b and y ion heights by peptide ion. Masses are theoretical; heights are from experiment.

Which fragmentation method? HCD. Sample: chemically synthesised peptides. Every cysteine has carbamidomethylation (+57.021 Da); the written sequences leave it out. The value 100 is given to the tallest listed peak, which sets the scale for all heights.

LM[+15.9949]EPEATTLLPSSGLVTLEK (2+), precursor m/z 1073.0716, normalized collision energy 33
147.11 3 y(1)
261.13 22 b(2)
276.16 4 y(2)
389.24 5 y(3)
390.17 20 b(3)
490.29 20 y(4)
589.36 9 y(5)
616.26 3 b(5)
687.30 6 b(6)
702.44 2 y(6)
759.46 6 y(7)
788.35 4 b(7)
846.49 5 y(8)
878.49 2 y(17) 2+
889.40 2 b(8)
933.53 4 y(9)
1002.48 4 b(9)
1030.58 100 y(10)
1115.57 3 b(10)
1143.66 28 y(11)
1256.75 10 y(12)
1357.79 11 y(13)
1458.84 8 y(14)
1529.88 3 y(15)
1755.97 3 y(17)

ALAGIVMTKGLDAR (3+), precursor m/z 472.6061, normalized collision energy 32
175.12 9 y(1)
185.13 52 b(2)
246.16 100 y(2)
256.17 4 b(3)
313.19 3 b(4)
330.20 5 y(6) 2+
361.18 6 y(3)
380.72 8 y(7) 2+
446.24 18 y(8) 2+
474.27 3 y(4)
495.77 29 y(9) 2+
531.29 37 y(5)
552.32 7 y(10) 2+
580.83 25 y(11) 2+
616.34 60 y(12) 2+
659.38 21 y(6)
672.89 2 y(13) 2+
760.43 38 y(7)
891.47 40 y(8)
990.54 16 y(9)

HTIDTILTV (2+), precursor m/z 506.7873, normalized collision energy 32
110.07 25 imm(H)
118.09 27 y(1)
219.13 100 y(2)
239.11 33 b(2)
332.22 2 y(3)
341.18 2 b(6) 2+
352.20 10 b(3)
448.25 9 b(8) 2+
467.22 15 b(4)
568.27 56 b(5)
681.36 84 b(6)
794.44 33 b(7)
895.49 4 b(8)

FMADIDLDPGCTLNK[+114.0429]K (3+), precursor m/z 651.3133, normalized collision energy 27
147.11 8 y(1)
279.12 22 b(2)
350.15 5 b(3)
359.22 1 y(5) 2+
389.25 5 y(2)
439.23 3 y(6) 2+
465.18 11 b(4)
467.74 1 y(7) 2+
503.29 12 y(3)
516.27 100 y(8) 2+
573.78 10 y(9) 2+
578.26 6 b(5)
630.32 5 y(10) 2+
687.84 8 y(11) 2+
693.29 12 b(6)
717.43 20 y(5)
744.38 9 y(12) 2+
801.89 5 y(13) 2+
806.38 3 b(7)
837.41 28 y(14) 2+
877.46 10 y(6)
902.93 5 y(15) 2+
903.41 4 b(15) 2+
921.40 12 b(8)
934.48 14 y(7)
1031.53 71 y(8)
1075.48 2 b(10)
1146.56 16 y(9)
1259.64 3 y(10)
1374.67 4 y(11)

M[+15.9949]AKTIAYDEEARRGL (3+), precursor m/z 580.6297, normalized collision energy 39
189.12 1 y(2)
219.08 10 b(2)
286.68 15 y(5) 2+
345.22 5 y(3)
347.17 3 b(3)
351.21 9 y(6) 2+
415.73 54 y(7) 2+
448.22 3 b(4)
473.24 5 y(8) 2+
554.77 12 y(9) 2+
561.31 2 b(5)
572.36 6 y(5)
590.29 65 y(10) 2+
646.83 51 y(11) 2+
697.36 100 y(12) 2+
701.41 2 y(6)
761.40 30 y(13) 2+
795.41 2 b(7)
796.92 12 y(14) 2+
830.45 6 y(7)
910.43 2 b(8)
945.47 2 y(8)
1108.54 2 y(9)
1179.58 3 y(10)

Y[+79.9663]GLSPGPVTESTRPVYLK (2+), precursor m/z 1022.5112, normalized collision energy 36
147.11 26 y(1)
260.20 27 y(2)
301.06 28 b(2)
414.14 14 b(3)
423.26 16 y(3)
501.17 20 b(4)
597.33 6 y(10) 2+
598.23 5 b(5)
619.38 18 y(5)
695.39 35 y(12) 2+
723.90 28 y(13) 2+
772.43 100 y(14) 2+
775.48 8 y(6)
815.94 22 y(15) 2+
963.56 33 y(8)
1092.60 36 y(9)
1193.65 76 y(10)
1389.77 34 y(12)
1446.80 35 y(13)
1543.85 48 y(14)
1630.88 6 y(15)

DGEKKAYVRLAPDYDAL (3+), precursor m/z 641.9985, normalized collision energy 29
132.10 57 y(1)
173.06 2 b(2)
203.14 28 y(2)
302.10 3 b(3)
315.17 1 b(6) 2+
318.17 2 y(3)
430.19 2 b(4)
524.28 3 b(9) 2+
558.29 6 b(5)
580.82 4 b(10) 2+
616.34 33 b(11) 2+
629.33 5 b(6)
664.87 9 b(12) 2+
722.38 84 b(13) 2+
803.91 34 b(14) 2+
861.43 100 b(15) 2+
891.46 1 b(8)
896.95 42 b(16) 2+
1160.64 1 b(10)
1231.68 6 b(11)

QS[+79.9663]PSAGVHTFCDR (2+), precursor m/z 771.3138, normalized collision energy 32
175.12 49 y(1)
290.15 7 y(2)
296.06 6 b(2)
418.18 26 y(6) 2+
450.18 21 y(3)
467.71 4 y(7) 2+
531.74 20 y(9) 2+
575.26 8 y(10) 2+
597.24 30 y(4)
623.79 78 y(11) 2+
698.29 56 y(5)
835.35 100 y(6)
934.42 15 y(7)
991.44 52 y(8)
1062.48 26 y(9)
1149.51 20 y(10)
1246.56 32 y(11)

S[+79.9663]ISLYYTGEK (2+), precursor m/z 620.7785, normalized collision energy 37
147.11 40 y(1)
276.16 12 y(2)
281.09 12 b(2)
333.18 55 y(3)
368.12 8 b(3)
434.22 73 y(4)
597.29 67 y(5)
760.35 100 y(6)
873.44 17 y(7)
960.47 29 y(8)

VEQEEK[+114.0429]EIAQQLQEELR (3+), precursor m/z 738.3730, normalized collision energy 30
175.12 16 y(1)
229.12 54 b(2)
288.20 26 y(2)
337.68 4 y(5) 2+
357.18 19 b(3)
394.22 2 y(6) 2+
417.25 20 y(3)
458.25 3 y(7) 2+
486.22 10 b(4)
493.72 3 b(7) 2+
522.28 5 y(8) 2+
546.29 44 y(4)
550.27 3 b(8) 2+
585.79 5 b(9) 2+
615.26 9 b(5)
649.81 5 b(10) 2+
674.35 100 y(5)
713.84 5 b(11) 2+
787.43 99 y(6)
799.93 11 y(12) 2+
857.40 5 b(6)
864.45 6 y(13) 2+
915.49 77 y(7)
928.97 5 y(14) 2+
986.44 17 b(7)
993.00 9 y(15) 2+
1043.55 45 y(8)
1099.53 11 b(8)
1114.59 47 y(9)
1170.56 8 b(9)
1227.67 11 y(10)
1298.62 3 b(10)
1356.71 10 y(11)

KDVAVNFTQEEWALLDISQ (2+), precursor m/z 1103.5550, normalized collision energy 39
147.08 69 y(1)
234.11 100 y(2)
244.13 34 b(2)
343.20 32 b(3)
347.19 5 y(3)
414.23 26 b(4)
462.22 4 y(4)
513.30 55 b(5)
566.79 11 b(10) 2+
627.35 12 b(6)
724.35 20 b(12) 2+
759.86 14 b(13) 2+
774.41 22 b(7)
875.46 13 b(8)
1003.52 15 b(9)
1132.56 12 b(10)
1261.61 35 b(11)